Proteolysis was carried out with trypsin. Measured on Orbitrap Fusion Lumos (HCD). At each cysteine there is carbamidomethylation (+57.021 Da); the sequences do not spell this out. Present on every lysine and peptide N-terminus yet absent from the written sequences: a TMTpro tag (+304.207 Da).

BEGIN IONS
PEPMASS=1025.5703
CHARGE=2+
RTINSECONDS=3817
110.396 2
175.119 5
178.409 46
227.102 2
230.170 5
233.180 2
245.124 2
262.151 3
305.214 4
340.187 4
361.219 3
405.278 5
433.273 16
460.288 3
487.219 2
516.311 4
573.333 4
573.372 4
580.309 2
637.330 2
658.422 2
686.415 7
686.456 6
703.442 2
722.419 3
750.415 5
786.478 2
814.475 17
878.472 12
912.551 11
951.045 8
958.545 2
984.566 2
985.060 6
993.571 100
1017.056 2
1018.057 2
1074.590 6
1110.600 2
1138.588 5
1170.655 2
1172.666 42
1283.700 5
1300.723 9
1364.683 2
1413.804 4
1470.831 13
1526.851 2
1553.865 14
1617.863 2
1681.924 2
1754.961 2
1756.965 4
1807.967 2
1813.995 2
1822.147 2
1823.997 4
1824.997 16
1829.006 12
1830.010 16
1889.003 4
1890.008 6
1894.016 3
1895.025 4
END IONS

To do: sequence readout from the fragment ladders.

For precursor m/z 1025.5703 and charge 2+: neutral mass 2049.126 Da.

The y series goes from the C-terminus, and its starting value is water plus a proton (19.018):
y1 175.119: +156.101 = R
y2 262.151: +87.032 = S
y3 361.219: +99.068 = V
y4 460.288: +99.069 = V
y5 573.372: +113.084 = L/I
y6 686.456: +113.084 = L/I
y8 912.551: +226.095 = tentatively E + P, order unknown
y10 1172.666: +260.115 = tentatively L/I + M(+15.99), or P + Y, order unknown
y11 1300.723: +128.057 = Q
y12 1413.804: +113.081 = L/I
y13 1470.831: +57.027 = G
y14 1617.863: +147.032 = M(+15.99)
Last y ion to MH+: 432.27 = Q with the terminal +304.21

b-ion series, N-terminus onward, starting at 1.007 (a proton):
b1 433.273: +432.266 = Q with the terminal +304.21
b2 580.309: +147.036 = M(+15.99)
b3 637.330: +57.021 = G
b4 750.415: +113.085 = L/I
b5 878.472: +128.057 = Q
b7 1138.588: +260.116 = tentatively L/I + M(+15.99), or P + Y, order unknown
b9 1364.683: +226.095 = tentatively E + P, order unknown

These singly charged ions give only part of the sequence: QM[Oxidation]GLQ{260.116}{226.095}LLVVSR. I and L are not distinguished.

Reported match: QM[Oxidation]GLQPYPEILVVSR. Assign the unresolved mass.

260.116 = PY (calculated 260.116)
226.095 = PE (calculated 226.095)
The peptide's calculated mass is 2049.125 Da.

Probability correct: 99%
Matched peaks:
175.119 y1
262.151 y2
361.219 y3
460.288 y4
573.372 y5
686.456 y6
912.551 y8
1172.666 y10
1300.723 y11
1413.804 y12
1470.831 y13
1617.863 y14
433.273 b1
580.309 b2
637.330 b3
750.415 b4
878.472 b5
1138.588 b7
1364.683 b9
245.124 y2-NH3
1283.700 y11-NH3
1553.865 y14-CH4SO
516.311 b2-CH4SO
573.333 b3-CH4SO
686.415 b4-CH4SO
814.475 b5-CH4SO
1074.590 b7-CH4SO
1526.851 b11-CH4SO
405.278 a1
722.419 a4
1110.600 a7
993.571 precursor-CH4SO²⁺
1017.056 precursor-NH3²⁺
340.187 internal PEI
487.219 internal PYPE
305.214 intact tag